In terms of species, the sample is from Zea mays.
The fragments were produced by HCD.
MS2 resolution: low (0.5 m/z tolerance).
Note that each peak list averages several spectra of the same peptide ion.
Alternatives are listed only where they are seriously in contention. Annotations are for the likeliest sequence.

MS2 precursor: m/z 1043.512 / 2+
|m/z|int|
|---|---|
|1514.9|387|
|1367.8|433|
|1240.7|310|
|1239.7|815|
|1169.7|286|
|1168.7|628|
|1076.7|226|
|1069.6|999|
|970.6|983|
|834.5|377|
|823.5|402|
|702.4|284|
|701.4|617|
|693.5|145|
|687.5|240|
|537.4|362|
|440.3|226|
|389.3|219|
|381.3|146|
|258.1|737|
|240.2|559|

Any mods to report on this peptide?
Modifications to report: none.

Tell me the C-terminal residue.
K = lysine.

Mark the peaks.
b(2)-H2O (240.2) | b(2) (258.1) | y(3) (389.3) | b(4)-H2O (440.3) | b(6)-H2O (701.4) | y(7) (823.5) | y(8) (970.6) | y(9) (1069.6) | y(10) (1168.7) | y(10) M+1 (1169.7) | y(11) (1239.7) | y(11) M+1 (1240.7) | y(12) (1367.8) | y(13) (1514.9)

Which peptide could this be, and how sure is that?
{"EQLSNFQAVVFTDMSIEK": 0.99}

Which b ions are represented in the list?
b2.

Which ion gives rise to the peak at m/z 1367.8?
Ion: y(12). m/z: 1367.8. Corresponds to the last 12 residues (QAVVFTDMSIEK), charge 1+.